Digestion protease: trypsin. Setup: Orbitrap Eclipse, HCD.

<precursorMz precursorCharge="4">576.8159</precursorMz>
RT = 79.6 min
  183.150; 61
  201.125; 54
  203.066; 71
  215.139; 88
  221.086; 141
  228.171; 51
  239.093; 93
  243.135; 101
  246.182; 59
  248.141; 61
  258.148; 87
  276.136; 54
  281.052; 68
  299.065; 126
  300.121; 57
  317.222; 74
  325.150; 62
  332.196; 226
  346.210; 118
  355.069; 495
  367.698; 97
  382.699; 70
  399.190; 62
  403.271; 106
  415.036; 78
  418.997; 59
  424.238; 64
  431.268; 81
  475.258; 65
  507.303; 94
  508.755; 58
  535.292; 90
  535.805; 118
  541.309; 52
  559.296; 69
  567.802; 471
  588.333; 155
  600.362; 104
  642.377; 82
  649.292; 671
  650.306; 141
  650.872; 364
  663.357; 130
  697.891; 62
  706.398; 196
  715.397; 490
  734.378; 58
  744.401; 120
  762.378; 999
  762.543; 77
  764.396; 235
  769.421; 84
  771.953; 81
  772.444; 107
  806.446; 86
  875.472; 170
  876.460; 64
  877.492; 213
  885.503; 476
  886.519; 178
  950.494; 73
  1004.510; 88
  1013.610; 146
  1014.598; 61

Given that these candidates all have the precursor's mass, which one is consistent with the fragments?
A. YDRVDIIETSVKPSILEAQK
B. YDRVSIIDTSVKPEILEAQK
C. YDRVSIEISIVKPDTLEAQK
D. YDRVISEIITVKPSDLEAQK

The answer is A, YDRVDIIETSVKPSILEAQK.

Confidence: 99%
What each peak is:
201.125	internal SI
215.139	internal IE-CO
228.171	internal VK
243.135	internal IE
258.148	y2-NH3
325.150	b5²⁺
346.210	y3
475.258	y4
507.303	y9²⁺
535.292	b14³⁺
588.333	y5
600.362	y11²⁺
649.292	b5
650.872	y12²⁺
706.398	y13-H2O²⁺
715.397	y13²⁺
762.378	b6
771.953	y14²⁺
875.472	b7
877.492	y16-NH3²⁺
885.503	y8
1004.510	b8
1013.610	y9